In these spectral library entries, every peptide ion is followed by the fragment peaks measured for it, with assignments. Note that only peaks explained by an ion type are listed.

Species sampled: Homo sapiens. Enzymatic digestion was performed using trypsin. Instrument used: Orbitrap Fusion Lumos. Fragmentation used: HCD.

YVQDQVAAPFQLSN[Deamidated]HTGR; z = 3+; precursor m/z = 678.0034
Masse 175.120 Int. 10 "y1"
Masse 235.145 Int. 17 "a2"
Masse 245.130 Int. 8 "b2-H2O"
Masse 373.190 Int. 7 "b3-H2O"
Masse 470.253 Int. 9 "y4"
Masse 570.292 Int. 100 "y10-H2O++"
Masse 579.292 Int. 21 "y10++"
Masse 585.285 Int. 5 "y5"
Masse 614.810 Int. 5 "y11++"
Masse 650.329 Int. 5 "y12++"
Masse 672.311 Int. 14 "y6"
Masse 785.396 Int. 11 "y7"
Masse 913.455 Int. 8 "y8"
Masse 1060.521 Int. 5 "y9"
Masse 1157.575 Int. 29 "y10"
Masse 1228.616 Int. 10 "y11"
Masse 1299.653 Int. 8 "y12"
Probability correct: 0.98

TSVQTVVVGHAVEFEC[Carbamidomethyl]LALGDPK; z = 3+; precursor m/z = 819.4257
Masse 161.093 Int. 11 "a2"
Masse 171.077 Int. 76 "b2-H2O"
Masse 189.088 Int. 16 "b2"
Masse 226.156 Int. 12 "y2-H2O"
Masse 244.167 Int. 100 "y2"
Masse 270.146 Int. 42 "b3-H2O"
Masse 416.218 Int. 17 "b4"
Masse 600.337 Int. 12 "y6"
Masse 871.428 Int. 12 "y16++"
Masse 873.439 Int. 25 "y8"
Masse 920.961 Int. 15 "y17++"
Masse 1002.485 Int. 11 "y9"
Masse 1021.027 Int. 18 "b19++"
Masse 1076.540 Int. 13 "y20-NH3++"
Masse 1149.569 Int. 17 "y10"
Masse 1278.610 Int. 23 "y11"
Masse 1377.667 Int. 22 "y12"
Masse 1448.715 Int. 16 "y13"
Probability correct: 0.99

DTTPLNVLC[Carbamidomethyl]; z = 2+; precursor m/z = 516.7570
Masse 133.044 Int. 16 "imm(C(cam))"
Masse 179.049 Int. 100 "y1"
Masse 189.088 Int. 9 "a2"
Masse 199.072 Int. 15 "b2-H2O"
Masse 217.083 Int. 6 "b2"
Masse 292.134 Int. 24 "y2"
Masse 300.121 Int. 16 "b3-H2O"
Masse 325.189 Int. 35 "PLN internal"
Masse 327.204 Int. 4 "LNV internal"
Masse 391.201 Int. 2 "y3"
Masse 424.258 Int. 26 "PLNV internal"
Masse 426.237 Int. 5 "TPLN internal"
Masse 528.270 Int. 2 "b5"
Masse 537.342 Int. 6 "PLNVL internal"
Masse 624.302 Int. 3 "b6-H2O"
Masse 642.311 Int. 5 "b6"
Masse 698.357 Int. 2 "y6-NH3"
Masse 715.382 Int. 6 "y6"
Masse 723.371 Int. 4 "b7-H2O"
Masse 724.361 Int. 4 "b7-NH3"
Masse 741.379 Int. 6 "b7"
Probability correct: 0.99